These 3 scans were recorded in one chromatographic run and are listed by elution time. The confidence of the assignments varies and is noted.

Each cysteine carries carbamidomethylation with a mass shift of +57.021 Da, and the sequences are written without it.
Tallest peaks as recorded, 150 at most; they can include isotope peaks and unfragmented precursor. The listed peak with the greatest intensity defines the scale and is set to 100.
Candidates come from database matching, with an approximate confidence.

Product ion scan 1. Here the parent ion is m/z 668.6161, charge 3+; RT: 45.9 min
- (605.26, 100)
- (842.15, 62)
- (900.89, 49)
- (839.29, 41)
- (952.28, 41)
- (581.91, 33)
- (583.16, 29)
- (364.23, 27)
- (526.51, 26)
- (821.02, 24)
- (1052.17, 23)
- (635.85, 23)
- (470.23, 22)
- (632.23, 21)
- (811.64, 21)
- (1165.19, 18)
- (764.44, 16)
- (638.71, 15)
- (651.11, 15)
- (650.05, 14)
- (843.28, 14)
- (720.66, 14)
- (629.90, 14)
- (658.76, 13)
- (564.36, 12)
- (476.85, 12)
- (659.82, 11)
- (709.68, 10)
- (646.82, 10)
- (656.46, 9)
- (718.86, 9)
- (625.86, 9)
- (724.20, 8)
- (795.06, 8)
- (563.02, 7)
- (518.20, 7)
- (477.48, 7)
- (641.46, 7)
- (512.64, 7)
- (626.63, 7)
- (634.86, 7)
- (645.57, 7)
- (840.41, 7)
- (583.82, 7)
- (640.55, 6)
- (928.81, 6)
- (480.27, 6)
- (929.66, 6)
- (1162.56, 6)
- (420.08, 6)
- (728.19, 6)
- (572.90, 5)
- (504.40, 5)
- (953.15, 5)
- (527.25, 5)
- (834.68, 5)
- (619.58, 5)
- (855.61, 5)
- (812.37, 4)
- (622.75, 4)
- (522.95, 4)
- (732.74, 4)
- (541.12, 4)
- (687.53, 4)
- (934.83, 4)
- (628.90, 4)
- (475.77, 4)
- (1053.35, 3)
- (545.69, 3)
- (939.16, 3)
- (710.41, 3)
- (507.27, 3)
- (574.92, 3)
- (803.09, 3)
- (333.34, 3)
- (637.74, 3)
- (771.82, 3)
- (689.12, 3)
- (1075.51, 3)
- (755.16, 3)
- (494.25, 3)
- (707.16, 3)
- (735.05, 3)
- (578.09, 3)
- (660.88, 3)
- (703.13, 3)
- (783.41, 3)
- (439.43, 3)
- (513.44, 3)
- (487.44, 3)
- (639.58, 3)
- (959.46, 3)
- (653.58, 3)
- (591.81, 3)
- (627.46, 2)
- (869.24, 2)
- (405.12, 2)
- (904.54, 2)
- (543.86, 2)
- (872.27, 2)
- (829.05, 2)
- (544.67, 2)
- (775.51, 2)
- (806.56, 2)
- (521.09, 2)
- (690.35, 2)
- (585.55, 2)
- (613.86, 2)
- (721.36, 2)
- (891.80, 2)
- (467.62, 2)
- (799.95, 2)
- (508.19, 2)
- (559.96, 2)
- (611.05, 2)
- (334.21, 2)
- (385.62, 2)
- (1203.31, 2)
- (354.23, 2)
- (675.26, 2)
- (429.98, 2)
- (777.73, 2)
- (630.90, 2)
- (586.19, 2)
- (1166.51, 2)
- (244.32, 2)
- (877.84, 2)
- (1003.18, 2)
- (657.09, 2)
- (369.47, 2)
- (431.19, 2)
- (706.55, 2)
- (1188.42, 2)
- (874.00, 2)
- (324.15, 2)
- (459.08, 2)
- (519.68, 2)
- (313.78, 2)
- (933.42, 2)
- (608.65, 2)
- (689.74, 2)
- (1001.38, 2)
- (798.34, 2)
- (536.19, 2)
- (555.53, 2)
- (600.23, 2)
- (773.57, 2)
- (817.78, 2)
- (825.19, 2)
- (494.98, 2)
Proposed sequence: [-17.0265]-QHSS[+79.9663]PQNPLLDCSLCGK
Certainty: moderate, 70%
Runners-up: [-17.0265]-QHS[+79.9663]SPQNPLLDCSLCGK (very low, 30%)
The doubt is over which residue is modified.
Annotation (top candidate):
364.23,y3
405.12,b4-H3PO4
470.23,b8 2+
476.85,y8 2+
526.51,b9 2+
564.36,y5
581.91,y10 2+
583.16,b10 2+ or b5-NH3
591.81,b11-H3PO4 2+
629.90,y11-H2O 2+ or b6-H3PO4
635.85,precursor-H3PO4 3+
638.71,y11 2+
720.66,b12 2+
724.20,y6
728.19,b6
764.44,b13 2+
771.82,b14-H3PO4 2+
811.64,b14-H2O 2+
821.02,b14 2+
839.29,y7
840.41,y7 13C
842.15,b7
843.28,b7 13C
900.89,b15 2+
939.16,b8
952.28,y8
953.15,y8 13C
1052.17,b9
1053.35,b9 13C
1162.56,y10
1165.19,b10

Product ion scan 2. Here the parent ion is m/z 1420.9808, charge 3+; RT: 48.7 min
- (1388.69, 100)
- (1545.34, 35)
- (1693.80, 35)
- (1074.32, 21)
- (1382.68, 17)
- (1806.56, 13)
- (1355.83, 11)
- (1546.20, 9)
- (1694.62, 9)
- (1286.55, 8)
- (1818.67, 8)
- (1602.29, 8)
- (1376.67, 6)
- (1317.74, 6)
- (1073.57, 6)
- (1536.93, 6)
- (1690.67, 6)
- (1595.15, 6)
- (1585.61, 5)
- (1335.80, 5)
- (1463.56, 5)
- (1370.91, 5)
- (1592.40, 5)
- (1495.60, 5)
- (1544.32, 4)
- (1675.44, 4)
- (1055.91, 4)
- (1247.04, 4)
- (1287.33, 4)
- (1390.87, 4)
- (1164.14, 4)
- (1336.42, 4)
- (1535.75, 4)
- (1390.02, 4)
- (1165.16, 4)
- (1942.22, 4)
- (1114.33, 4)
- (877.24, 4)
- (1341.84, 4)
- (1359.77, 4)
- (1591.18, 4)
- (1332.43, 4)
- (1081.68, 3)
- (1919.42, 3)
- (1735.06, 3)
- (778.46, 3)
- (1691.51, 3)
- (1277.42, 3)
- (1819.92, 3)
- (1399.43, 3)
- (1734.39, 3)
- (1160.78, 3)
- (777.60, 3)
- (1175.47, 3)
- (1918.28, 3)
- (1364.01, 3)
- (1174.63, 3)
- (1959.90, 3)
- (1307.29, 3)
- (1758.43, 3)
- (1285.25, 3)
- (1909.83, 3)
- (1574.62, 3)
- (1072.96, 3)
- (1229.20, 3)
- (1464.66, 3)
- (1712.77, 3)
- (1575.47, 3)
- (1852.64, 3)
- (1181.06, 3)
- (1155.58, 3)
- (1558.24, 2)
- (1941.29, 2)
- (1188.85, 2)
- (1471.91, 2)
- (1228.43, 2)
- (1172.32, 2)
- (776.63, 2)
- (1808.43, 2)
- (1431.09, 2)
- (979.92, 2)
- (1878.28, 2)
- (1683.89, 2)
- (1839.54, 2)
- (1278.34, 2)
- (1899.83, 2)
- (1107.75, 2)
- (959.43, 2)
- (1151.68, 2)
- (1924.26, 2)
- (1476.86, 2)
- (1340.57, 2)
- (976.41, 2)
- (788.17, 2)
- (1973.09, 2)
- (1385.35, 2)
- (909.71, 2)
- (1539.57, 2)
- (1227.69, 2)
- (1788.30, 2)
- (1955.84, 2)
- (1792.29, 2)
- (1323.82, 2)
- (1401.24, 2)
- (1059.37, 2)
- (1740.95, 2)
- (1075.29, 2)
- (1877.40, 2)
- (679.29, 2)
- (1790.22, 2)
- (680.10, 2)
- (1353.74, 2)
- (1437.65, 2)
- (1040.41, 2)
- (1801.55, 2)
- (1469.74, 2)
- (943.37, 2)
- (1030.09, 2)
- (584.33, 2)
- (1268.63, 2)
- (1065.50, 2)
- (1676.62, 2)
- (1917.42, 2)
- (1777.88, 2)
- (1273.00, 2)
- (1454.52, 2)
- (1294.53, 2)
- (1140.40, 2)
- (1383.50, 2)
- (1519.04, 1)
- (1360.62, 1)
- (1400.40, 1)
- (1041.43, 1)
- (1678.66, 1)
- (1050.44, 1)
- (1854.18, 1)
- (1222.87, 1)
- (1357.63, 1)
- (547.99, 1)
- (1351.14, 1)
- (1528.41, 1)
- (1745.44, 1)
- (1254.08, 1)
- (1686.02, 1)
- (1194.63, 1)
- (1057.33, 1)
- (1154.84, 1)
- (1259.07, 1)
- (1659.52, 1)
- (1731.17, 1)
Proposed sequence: ALGS[+79.9663]LEGS[+79.9663]PSLPDQDKADCIEVQVQSSDTPVTQTTEAVK
Certainty: high, 95%
Modifications: phosphorylation on S4 and phosphorylation on S8
Annotation:
877.24,y8
976.41,y9
1073.57,y10
1074.32,b11-H3PO4
1075.29,b11-H3PO4 13C
1174.63,y11
1317.74,y24 2+
1376.67,y13
1388.69,precursor-H3PO4 3+
1399.43,b25 2+
1463.56,y14
1464.66,y14 13C
1545.34,y28 2+
1690.67,y16
1691.51,y16 13C
1693.80,y31 2+
1758.43,b33-H3PO4 2+
1818.67,y17

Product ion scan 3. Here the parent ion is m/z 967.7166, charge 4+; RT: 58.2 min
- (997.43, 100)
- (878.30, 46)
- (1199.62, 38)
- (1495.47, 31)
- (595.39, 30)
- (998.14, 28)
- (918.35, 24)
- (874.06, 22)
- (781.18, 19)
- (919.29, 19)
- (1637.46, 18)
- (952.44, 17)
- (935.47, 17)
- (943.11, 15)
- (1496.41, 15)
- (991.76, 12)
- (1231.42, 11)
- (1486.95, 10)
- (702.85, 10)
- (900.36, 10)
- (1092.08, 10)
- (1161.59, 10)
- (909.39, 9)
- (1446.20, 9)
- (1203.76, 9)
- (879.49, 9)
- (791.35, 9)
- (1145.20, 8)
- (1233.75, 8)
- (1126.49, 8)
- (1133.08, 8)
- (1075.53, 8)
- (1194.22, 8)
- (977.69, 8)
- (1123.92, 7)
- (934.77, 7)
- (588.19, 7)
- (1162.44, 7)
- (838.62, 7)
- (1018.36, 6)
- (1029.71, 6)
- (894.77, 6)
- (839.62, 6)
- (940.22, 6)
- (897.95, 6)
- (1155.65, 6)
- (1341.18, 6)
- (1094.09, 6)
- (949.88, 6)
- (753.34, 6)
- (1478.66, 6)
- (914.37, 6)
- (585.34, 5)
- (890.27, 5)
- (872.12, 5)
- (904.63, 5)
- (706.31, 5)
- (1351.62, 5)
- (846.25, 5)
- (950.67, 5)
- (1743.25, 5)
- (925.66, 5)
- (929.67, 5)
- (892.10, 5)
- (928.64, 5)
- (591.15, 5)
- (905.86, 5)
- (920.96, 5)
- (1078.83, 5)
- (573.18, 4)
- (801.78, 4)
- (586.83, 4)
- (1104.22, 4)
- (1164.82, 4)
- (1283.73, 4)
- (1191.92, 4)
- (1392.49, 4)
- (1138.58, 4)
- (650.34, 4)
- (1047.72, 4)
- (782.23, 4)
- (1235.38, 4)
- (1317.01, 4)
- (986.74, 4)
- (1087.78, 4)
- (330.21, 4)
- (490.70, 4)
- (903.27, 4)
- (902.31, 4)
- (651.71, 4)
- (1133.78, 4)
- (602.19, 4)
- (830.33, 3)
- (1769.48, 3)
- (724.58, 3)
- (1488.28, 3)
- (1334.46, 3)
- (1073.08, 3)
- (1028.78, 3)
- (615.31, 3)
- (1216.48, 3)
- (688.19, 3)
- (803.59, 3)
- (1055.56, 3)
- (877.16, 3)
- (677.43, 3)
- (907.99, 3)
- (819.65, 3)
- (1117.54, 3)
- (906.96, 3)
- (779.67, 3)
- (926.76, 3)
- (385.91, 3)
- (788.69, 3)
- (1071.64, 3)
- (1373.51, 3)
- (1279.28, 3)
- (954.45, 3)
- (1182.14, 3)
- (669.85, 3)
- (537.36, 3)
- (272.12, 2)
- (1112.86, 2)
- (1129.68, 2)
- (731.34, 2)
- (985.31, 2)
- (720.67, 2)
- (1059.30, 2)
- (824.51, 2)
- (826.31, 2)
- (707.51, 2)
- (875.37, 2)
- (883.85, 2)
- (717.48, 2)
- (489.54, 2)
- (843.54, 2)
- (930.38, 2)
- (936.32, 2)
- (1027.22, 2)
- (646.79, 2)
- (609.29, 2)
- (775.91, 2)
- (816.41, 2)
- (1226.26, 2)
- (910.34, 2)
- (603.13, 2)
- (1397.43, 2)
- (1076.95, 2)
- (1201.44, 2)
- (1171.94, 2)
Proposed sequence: ETGGTYPPS[+79.9663]PPPHSSPTPAATVAATVS[+79.9663]TAVPGEPLLPR
Certainty: very low, 15%
Runners-up: ETGGTYPPS[+79.9663]PPPHSSPTPAATVAATVST[+79.9663]AVPGEPLLPR (very low, 10%); ETGGTYPPS[+79.9663]PPPHSS[+79.9663]PTPAATVAATVSTAVPGEPLLPR (very low, 10%); ETGGTYPPSPPPHSS[+79.9663]PTPAATVAATVS[+79.9663]TAVPGEPLLPR (very low, 5%)
The doubt is over which residue is modified.
Annotation (top candidate):
272.12,y2
595.39,y5
781.18,y7
782.23,y7 13C
872.12,b9-H3PO4
878.30,y8
879.49,y8 13C
943.11,precursor-H3PO4 4+
1092.08,b23-H3PO4 2+
1161.59,y35-H3PO4 3+
1446.20,b29 2+
1486.95,b30-H2O 2+ or b30-NH3 2+
1495.47,b30 2+
1637.46,b33 2+

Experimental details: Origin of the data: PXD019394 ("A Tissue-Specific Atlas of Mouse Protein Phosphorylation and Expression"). Species sampled: Mus musculus. Part of a tissue atlas of mouse protein expression and phosphorylation across nine tissues. These runs hold brain protein expression profiled by GeLC-MS, with 12 gel slices, and testis phosphoproteome profiled by SCX fractionation and IMAC enrichment, with 12 fractions each injected twice. Conditions of this sample: run type: fraction series; material: testis; extract: phosphopeptides, SCX-IMAC enrichment; fraction: 3. The proteins were cleaved with trypsin. Acquired on LTQ Orbitrap with CID. Expect fragment mass errors of up to 0.5 m/z.